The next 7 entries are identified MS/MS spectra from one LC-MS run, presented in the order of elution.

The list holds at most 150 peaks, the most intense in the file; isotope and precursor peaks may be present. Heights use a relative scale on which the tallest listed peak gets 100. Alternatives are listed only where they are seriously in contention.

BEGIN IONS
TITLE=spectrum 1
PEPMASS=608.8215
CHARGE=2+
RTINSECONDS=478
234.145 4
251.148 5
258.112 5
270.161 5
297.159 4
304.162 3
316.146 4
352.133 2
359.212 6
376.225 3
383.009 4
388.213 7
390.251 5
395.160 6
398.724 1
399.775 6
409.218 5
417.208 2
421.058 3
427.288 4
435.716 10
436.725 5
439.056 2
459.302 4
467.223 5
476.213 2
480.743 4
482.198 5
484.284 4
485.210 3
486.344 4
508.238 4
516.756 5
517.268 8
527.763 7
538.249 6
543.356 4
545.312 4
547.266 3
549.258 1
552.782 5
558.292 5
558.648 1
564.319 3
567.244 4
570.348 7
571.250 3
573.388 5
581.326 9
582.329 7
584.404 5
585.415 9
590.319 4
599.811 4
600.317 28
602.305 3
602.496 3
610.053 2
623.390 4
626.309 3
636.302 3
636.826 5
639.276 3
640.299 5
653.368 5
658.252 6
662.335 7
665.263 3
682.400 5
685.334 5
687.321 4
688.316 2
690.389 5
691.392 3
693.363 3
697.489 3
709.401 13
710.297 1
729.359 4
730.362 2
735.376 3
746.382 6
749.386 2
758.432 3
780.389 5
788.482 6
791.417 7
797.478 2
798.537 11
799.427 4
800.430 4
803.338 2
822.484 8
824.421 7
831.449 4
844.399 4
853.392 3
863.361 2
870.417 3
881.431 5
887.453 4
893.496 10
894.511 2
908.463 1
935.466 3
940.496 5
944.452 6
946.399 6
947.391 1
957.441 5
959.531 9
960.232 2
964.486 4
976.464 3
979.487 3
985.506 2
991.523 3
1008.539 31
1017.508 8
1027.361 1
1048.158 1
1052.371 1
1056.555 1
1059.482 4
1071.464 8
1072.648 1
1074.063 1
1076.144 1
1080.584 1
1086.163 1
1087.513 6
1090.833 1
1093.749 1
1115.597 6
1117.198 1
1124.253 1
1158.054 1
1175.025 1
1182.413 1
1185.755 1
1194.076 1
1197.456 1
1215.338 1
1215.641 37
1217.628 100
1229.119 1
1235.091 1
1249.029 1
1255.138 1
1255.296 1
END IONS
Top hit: AHDALQPHISK 0.98
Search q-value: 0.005
Marked peaks:
| m/z | ion |
|---|---|
| 234.145 | y(2) |
| 395.160 | b(4) |
| 435.716 | b(8)++ |
| 484.284 | y(4) |
| 564.319 | y(5)-NH3 |
| 581.326 | y(5) |
| 599.811 | prec-H2O++ |
| 600.317 | prec-NH3++ |
| 636.302 | b(6) |
| 709.401 | y(6) |
| 822.484 | y(7) |
| 853.392 | b(8)-NH3 |
| 870.417 | b(8) |
| 991.523 | y(9)-NH3 |
| 1008.539 | y(9) |

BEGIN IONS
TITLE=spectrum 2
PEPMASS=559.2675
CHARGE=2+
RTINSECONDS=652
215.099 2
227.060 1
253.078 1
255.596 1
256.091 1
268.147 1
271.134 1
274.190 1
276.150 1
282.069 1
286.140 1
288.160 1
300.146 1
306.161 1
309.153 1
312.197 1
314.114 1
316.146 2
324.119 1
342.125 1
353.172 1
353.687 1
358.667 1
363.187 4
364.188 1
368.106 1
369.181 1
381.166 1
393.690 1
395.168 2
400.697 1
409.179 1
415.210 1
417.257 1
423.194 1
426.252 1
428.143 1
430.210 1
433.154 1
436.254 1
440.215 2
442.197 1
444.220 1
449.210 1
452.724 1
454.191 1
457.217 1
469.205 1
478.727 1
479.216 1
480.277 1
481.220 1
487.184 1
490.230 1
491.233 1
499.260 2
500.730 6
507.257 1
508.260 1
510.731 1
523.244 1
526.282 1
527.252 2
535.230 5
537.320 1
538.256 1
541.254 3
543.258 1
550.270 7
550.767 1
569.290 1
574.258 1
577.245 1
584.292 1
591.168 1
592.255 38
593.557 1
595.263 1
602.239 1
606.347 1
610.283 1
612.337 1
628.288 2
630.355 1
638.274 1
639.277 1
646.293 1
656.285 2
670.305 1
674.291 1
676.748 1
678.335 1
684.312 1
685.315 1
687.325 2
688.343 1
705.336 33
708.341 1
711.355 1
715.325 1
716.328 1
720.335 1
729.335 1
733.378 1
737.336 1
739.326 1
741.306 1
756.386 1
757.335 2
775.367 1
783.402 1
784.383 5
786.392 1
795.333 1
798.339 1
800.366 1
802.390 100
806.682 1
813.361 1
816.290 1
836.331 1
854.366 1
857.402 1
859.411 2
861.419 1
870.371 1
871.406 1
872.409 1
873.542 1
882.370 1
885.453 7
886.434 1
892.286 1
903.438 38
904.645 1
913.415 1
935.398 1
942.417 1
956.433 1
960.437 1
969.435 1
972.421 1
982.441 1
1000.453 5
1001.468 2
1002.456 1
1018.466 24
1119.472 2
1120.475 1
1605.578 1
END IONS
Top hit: VDTPLGGDSEK 0.99
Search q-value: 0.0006
Marked peaks:
| m/z | ion |
|---|---|
| 215.099 | b(2) |
| 276.150 | y(2) |
| 316.146 | b(3) |
| 353.172 | y(7)++ |
| 363.187 | y(3) |
| 364.188 | y(3) 13C |
| 440.215 | int PLGGD |
| 500.730 | y(10)-H2O++ |
| 526.282 | b(5) |
| 535.230 | y(5) |
| 550.270 | prec-H2O++ |
| 550.767 | prec-H2O++ 13C |
| 592.255 | y(6) |
| 687.325 | y(7)-H2O |
| 705.336 | y(7) |
| 737.336 | b(8)-H2O |
| 784.383 | y(8)-H2O |
| 802.390 | y(8) |
| 903.438 | y(9) |
| 1000.453 | y(10)-H2O |
| 1018.466 | y(10) |

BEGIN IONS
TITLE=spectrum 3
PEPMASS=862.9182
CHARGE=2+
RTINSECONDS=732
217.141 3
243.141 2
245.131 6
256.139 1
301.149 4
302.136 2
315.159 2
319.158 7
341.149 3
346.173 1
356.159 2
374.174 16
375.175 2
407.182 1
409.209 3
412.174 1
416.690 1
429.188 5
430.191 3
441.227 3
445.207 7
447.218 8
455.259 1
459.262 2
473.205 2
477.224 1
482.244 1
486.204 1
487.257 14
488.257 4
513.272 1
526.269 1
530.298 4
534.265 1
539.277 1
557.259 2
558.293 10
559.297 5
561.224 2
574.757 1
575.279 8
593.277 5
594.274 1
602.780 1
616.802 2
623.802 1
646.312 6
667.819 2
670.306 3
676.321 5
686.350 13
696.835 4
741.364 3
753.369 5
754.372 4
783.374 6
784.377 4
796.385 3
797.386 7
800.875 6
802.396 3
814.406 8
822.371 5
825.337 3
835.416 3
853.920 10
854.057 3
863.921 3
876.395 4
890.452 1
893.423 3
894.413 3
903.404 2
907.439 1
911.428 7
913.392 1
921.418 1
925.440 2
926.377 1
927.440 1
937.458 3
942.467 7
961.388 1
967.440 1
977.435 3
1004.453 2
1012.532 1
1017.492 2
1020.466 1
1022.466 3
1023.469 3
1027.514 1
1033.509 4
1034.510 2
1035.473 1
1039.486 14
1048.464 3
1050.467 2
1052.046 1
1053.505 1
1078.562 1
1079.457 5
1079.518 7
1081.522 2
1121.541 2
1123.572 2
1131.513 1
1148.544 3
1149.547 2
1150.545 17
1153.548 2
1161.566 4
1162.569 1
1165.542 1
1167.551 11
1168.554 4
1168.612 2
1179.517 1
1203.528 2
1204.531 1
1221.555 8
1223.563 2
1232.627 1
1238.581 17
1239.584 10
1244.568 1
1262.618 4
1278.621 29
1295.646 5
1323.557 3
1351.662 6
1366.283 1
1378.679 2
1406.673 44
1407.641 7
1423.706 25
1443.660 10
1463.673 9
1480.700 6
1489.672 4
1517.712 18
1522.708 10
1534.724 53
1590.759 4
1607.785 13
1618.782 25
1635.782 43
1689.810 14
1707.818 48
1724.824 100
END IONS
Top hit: LMEIAQQQHAQQQTA 0.99
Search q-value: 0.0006
Marked peaks:
| m/z | ion |
|---|---|
| 245.131 | b(2) |
| 301.149 | y(3)-H2O |
| 302.136 | y(3)-NH3 |
| 319.158 | y(3) |
| 346.173 | a(3) |
| 356.159 | b(3)-H2O |
| 374.174 | b(3) |
| 375.175 | b(3) 13C |
| 445.207 | int MEIA |
| 447.218 | y(4) |
| 459.262 | a(4) |
| 487.257 | b(4) |
| 488.257 | b(4) 13C |
| 530.298 | a(5) |
| 557.259 | y(5)-H2O |
| 558.293 | b(5) |
| 559.297 | b(5) 13C |
| 575.279 | y(5) |
| 646.312 | y(6) |
| 667.819 | y(12)-NH3++ |
| 686.350 | b(6) |
| 783.374 | y(7) |
| 784.377 | y(7) 13C |
| 797.386 | b(7)-NH3 |
| 814.406 | b(7) |
| 853.920 | prec-H2O++ |
| 893.423 | y(8)-H2O |
| 894.413 | y(8)-NH3 |
| 911.428 | y(8) |
| 925.440 | b(8)-NH3 |
| 942.467 | b(8) |
| 1022.466 | y(9)-NH3 |
| 1023.469 | y(9)-NH3 13C |
| 1039.486 | y(9) |
| 1079.518 | b(9) |
| 1150.545 | b(10) |
| 1167.551 | y(10) |
| 1168.554 | y(10) 13C |
| 1221.555 | y(11)-NH3 |
| 1238.581 | y(11) |
| 1239.584 | y(11) 13C |
| 1278.621 | b(11) |
| 1351.662 | y(12) |
| 1378.679 | a(12) |
| 1406.673 | b(12) |
| 1463.673 | y(13)-NH3 |
| 1480.700 | y(13) |
| 1517.712 | b(13)-NH3 |
| 1534.724 | b(13) |
| 1607.785 | a(14) |
| 1635.782 | b(14) |
| 1724.824 | prec |

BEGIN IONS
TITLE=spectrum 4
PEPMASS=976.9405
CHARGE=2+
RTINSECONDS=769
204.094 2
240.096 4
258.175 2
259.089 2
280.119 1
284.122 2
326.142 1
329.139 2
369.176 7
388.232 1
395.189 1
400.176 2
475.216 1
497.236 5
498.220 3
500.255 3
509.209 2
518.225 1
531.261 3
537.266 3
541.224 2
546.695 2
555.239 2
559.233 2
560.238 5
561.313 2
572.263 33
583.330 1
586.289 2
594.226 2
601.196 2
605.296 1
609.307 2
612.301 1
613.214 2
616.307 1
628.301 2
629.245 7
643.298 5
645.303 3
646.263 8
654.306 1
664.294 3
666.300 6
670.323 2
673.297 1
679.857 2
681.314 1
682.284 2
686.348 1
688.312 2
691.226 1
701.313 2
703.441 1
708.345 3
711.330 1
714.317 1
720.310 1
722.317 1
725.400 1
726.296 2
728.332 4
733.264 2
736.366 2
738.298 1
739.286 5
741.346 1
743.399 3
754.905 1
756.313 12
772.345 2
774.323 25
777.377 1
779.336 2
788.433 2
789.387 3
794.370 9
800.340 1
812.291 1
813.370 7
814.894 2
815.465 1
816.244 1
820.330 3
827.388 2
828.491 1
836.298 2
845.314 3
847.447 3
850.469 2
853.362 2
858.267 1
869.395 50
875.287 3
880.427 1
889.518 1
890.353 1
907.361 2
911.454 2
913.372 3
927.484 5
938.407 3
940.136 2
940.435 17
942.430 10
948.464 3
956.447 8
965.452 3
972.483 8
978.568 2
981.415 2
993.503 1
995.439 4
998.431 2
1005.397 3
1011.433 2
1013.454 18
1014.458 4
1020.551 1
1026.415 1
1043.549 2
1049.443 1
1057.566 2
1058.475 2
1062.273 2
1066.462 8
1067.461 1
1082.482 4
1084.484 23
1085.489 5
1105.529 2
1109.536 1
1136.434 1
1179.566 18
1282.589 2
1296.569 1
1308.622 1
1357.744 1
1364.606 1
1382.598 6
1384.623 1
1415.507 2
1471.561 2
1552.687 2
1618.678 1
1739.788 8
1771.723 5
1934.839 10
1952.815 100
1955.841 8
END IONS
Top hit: EATEQSQPAAAPEAPAAEQG 0.99
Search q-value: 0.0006
Marked peaks:
| m/z | ion |
|---|---|
| 204.094 | y(2) |
| 284.122 | b(3)-H2O |
| 369.176 | int AAPE |
| 395.189 | int PEAP |
| 475.216 | y(5) |
| 497.236 | int PAAEQ |
| 537.266 | int PAAAPE |
| 541.224 | b(5)-H2O |
| 555.239 | y(6)-NH3 |
| 559.233 | b(5) |
| 572.263 | y(6) |
| 629.245 | b(6)-NH3 |
| 643.298 | y(7) |
| 646.263 | b(6) |
| 756.313 | b(7)-H2O |
| 772.345 | y(8) |
| 774.323 | b(7) |
| 853.362 | b(8)-H2O |
| 869.395 | y(9) |
| 940.435 | y(10) |
| 995.439 | b(10)-H2O |
| 1013.454 | b(10) |
| 1014.458 | b(10) 13C |
| 1066.462 | b(11)-H2O |
| 1067.461 | b(11)-H2O 13C |
| 1084.484 | b(11) |
| 1085.489 | b(11) 13C |
| 1179.566 | y(13) |
| 1364.606 | b(14)-NH3 |

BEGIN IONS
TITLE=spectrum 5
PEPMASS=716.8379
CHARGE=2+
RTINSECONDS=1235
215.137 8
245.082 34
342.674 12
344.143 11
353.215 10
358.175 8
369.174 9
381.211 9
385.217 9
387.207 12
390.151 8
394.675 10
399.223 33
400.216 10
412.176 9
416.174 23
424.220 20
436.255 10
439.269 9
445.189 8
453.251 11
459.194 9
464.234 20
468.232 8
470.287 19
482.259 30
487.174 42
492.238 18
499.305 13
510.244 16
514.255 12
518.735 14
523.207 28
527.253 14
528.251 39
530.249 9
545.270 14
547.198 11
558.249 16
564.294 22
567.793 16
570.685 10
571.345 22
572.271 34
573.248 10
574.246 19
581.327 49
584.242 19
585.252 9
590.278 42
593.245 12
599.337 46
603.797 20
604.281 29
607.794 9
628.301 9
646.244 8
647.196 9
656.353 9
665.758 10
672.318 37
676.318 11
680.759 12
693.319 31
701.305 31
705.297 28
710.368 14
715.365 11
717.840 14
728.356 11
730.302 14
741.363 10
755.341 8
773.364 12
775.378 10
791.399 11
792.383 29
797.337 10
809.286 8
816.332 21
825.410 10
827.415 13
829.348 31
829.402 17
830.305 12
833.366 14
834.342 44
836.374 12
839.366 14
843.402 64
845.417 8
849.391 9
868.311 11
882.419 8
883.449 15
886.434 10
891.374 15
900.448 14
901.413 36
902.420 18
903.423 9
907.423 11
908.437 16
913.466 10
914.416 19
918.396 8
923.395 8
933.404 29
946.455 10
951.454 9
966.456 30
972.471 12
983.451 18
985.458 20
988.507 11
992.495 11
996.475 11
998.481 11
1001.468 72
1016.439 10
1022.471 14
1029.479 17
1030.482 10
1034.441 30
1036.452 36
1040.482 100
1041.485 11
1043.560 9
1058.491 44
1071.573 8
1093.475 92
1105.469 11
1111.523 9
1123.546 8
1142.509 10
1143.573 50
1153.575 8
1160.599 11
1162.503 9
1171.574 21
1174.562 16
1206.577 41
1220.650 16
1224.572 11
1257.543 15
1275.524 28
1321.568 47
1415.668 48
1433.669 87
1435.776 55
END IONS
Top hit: EGVITVEDGTGLQD 0.99
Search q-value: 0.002
Marked peaks:
| m/z | ion |
|---|---|
| 344.143 | int VED |
| 381.211 | b(4)-H2O |
| 399.223 | b(4) |
| 400.216 | int TGLQ |
| 445.189 | int TVED |
| 482.259 | b(5)-H2O |
| 572.271 | y(6)-H2O |
| 573.248 | y(6)-NH3 |
| 581.327 | b(6)-H2O |
| 590.278 | y(6) |
| 599.337 | b(6) |
| 705.297 | y(7) |
| 710.368 | b(7)-H2O |
| 816.332 | y(8)-H2O |
| 834.342 | y(8) |
| 843.402 | b(8) |
| 882.419 | b(9)-H2O |
| 933.404 | y(9) |
| 983.451 | b(10)-H2O |
| 1001.468 | b(10) |
| 1016.439 | y(10)-H2O |
| 1034.441 | y(10) |
| 1040.482 | b(11)-H2O |
| 1041.485 | b(11)-H2O 13C |
| 1058.491 | b(11) |
| 1143.573 | a(12) |
| 1153.575 | b(12)-H2O |
| 1171.574 | b(12) |

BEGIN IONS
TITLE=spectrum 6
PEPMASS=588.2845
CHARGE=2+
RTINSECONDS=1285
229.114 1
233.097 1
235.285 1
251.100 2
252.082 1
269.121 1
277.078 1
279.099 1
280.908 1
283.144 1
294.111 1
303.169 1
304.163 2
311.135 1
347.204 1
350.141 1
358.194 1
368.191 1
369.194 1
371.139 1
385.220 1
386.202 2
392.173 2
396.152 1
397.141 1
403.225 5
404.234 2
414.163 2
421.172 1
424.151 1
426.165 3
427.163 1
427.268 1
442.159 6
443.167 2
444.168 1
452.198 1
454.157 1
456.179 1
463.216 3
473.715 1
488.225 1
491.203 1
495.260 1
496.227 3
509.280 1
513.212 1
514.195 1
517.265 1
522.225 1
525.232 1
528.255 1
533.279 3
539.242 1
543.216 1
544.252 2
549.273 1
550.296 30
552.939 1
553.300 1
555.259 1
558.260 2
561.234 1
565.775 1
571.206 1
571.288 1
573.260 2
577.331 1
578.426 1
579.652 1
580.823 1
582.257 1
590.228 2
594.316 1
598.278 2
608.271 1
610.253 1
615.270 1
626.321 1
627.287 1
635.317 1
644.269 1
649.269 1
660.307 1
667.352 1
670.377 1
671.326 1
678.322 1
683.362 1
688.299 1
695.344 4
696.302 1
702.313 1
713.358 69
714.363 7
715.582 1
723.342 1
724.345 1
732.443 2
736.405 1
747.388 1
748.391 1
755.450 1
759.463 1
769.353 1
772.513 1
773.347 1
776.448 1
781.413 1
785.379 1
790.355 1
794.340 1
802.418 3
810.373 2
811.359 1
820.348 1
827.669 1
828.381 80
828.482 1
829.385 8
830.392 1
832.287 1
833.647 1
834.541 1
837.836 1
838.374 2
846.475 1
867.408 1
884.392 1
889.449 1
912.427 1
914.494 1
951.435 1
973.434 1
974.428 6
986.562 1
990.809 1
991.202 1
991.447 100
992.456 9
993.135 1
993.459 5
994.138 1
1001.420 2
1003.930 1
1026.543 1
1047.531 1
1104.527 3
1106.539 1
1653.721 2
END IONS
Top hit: ALYDYFVER 0.99
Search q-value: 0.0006
Marked peaks:
| m/z | ion |
|---|---|
| 283.144 | int YF-CO |
| 304.163 | y(2) |
| 311.135 | int YF |
| 385.220 | y(3)-H2O |
| 386.202 | y(3)-NH3 |
| 403.225 | y(3) |
| 426.165 | int DYF |
| 442.159 | int YDY |
| 463.216 | b(4) |
| 496.227 | y(7)++ |
| 525.232 | int DYFV |
| 544.252 | y(8)-NH3++ |
| 550.296 | y(4) |
| 608.271 | b(5)-H2O |
| 695.344 | y(5)-H2O |
| 713.358 | y(5) |
| 714.363 | y(5) 13C |
| 773.347 | b(6) |
| 810.373 | y(6)-H2O |
| 811.359 | y(6)-NH3 |
| 828.381 | y(6) |
| 829.385 | y(6) 13C |
| 830.392 | y(6) 13C2 |
| 973.434 | y(7)-H2O |
| 974.428 | y(7)-NH3 |
| 991.447 | y(7) |
| 992.456 | y(7) 13C |
| 993.459 | y(7) 13C2 |
| 1104.527 | y(8) |

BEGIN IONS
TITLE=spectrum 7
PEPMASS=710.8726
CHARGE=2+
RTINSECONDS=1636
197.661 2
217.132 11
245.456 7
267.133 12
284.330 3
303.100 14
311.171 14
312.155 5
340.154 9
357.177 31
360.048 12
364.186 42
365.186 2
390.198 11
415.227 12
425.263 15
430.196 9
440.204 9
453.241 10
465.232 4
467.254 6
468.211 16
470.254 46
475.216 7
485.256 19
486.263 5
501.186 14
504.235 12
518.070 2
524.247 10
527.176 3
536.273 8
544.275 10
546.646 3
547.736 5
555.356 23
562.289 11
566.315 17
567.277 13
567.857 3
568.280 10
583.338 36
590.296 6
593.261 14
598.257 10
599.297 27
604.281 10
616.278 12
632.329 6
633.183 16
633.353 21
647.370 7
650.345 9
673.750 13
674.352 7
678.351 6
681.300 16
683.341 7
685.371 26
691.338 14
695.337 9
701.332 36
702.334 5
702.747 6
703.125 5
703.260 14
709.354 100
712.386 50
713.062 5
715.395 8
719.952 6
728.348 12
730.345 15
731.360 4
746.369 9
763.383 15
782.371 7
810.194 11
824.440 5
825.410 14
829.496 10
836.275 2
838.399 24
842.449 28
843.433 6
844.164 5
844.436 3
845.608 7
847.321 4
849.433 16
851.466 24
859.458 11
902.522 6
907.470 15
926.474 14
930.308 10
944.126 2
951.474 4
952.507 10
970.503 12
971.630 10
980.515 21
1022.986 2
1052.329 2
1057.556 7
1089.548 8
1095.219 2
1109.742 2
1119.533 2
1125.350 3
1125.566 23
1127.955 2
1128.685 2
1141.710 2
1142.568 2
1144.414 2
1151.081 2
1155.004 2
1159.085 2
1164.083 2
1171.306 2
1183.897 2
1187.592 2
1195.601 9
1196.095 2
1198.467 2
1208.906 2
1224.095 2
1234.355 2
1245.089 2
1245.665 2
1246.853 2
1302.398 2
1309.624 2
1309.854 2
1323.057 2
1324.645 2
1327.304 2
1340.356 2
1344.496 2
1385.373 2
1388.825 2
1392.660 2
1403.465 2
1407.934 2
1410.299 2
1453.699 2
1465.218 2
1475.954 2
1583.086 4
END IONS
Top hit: LNELLEFPTPFT 0.99
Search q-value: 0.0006
Marked peaks:
| m/z | ion |
|---|---|
| 267.133 | y(2) |
| 340.154 | b(3)-NH3 |
| 357.177 | b(3) |
| 364.186 | y(3) |
| 365.186 | y(3) 13C |
| 453.241 | b(4)-NH3 |
| 465.232 | y(4) |
| 470.254 | b(4) |
| 475.216 | int EFPT |
| 485.256 | int ELLE |
| 486.263 | int ELLE 13C |
| 544.275 | y(5)-H2O |
| 562.289 | y(5) |
| 566.315 | b(5)-NH3 |
| 583.338 | b(5) |
| 691.338 | y(6)-H2O |
| 838.399 | y(7) |
| 859.458 | b(7) |
| 951.474 | y(8) |
| 1057.556 | b(9) |

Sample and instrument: Digestion enzyme: trypsin. Instrument of acquisition: timsTOF Pro.